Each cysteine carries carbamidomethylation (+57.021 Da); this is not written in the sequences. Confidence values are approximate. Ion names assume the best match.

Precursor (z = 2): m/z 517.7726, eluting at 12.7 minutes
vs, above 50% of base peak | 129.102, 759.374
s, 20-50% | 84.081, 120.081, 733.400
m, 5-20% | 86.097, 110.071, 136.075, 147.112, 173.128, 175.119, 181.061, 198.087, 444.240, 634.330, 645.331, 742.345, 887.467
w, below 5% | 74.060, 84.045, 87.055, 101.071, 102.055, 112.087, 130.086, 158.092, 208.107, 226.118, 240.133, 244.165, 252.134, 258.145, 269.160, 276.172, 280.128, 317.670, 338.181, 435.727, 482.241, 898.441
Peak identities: 175.119 is y1 +R, 645.331 is y5, 759.374 is y6 +N, 887.467 is y7 +K, 444.240 is y7++, 276.172 is b2 +FK, 158.092 is y1-NH3, 742.345 is y6-NH3, 435.727 is y7-NH3++, 84.045 is E-H2O immonium, 84.081 is K-NH3 immonium, 86.097 is L/I immonium, 87.055 is N immonium, 102.055 is E immonium, 112.087 is R-NH3 immonium, 120.081 is F immonium
Peptide call: FKNENNLR
Estimated probability: 0.98
Mass error: +0.1 ppm; Explained intensity: 49%; Bond coverage: 4 of 7; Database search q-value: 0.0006; Protein: IPO7 (MEDL_3039, A0A8S3PUA7); Order not shown by the fragments: E4-L7

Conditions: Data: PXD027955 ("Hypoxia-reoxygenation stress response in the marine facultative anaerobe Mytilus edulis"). The specimen is from Mytilus edulis. Experimental condition: material: digestive gland mitochondria; extract: phosphoprotein enrichment; treatment: hypoxia-reoxygenation (10 min anoxia, 15 min reoxygenation). Enzyme used for proteolysis: trypsin. Spectrometer: Q Exactive.